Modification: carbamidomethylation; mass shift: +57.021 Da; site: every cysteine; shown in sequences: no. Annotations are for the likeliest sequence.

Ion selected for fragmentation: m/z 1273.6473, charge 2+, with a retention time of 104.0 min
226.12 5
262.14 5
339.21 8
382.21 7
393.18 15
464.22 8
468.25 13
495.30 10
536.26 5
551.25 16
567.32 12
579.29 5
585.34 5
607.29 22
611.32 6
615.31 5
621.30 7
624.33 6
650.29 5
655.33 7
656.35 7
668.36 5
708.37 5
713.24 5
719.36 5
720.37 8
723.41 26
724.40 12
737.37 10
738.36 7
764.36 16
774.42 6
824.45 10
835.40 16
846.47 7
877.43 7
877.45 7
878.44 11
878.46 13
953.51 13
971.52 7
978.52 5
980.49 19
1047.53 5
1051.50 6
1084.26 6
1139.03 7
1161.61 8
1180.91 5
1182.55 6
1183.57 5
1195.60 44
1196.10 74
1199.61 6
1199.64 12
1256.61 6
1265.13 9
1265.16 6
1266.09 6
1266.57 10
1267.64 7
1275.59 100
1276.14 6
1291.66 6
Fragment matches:
  262.14 y2
  393.18 y3
  464.22 y4
  551.25 y5
  764.36 y7
  877.45 y8
  1161.61 y11
  1195.60 y22 2+
  382.21 b4
  495.30 b5
  624.33 b6
  723.41 b7
  824.45 b8
  971.52 b9
  1199.64 b11
  953.51 b9-H2O
  1265.13 p-NH3 2+
  339.21 internal-PQI
  468.25 internal-PQIE
  567.32 internal-PQIEV
  668.36 internal-PQIEVT
  1196.10 y22 2+ isotope
Ranked matches:
1. GVPQIEVTFDIDANGILNVSAMDK [99%]
Modified residues: none | Monoisotopic mass: 2545.2734 Da | Backbone bonds with an ion: 15 of 23 | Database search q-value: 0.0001 | Precursor neutral mass: 2545.280 Da | Order not shown by the fragments: G1-V2, P3-Q4, D10-I11, D12-A13, N14-I16, N18-V19, D23-K24

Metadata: The sample material stems from Adineta vaga. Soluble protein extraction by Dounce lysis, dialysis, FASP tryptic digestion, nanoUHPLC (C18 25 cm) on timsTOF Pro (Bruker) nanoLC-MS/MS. The sample: material: whole animal soluble protein extract. Proteins were proteolysed with trypsin. Instrument used: timsTOF Pro.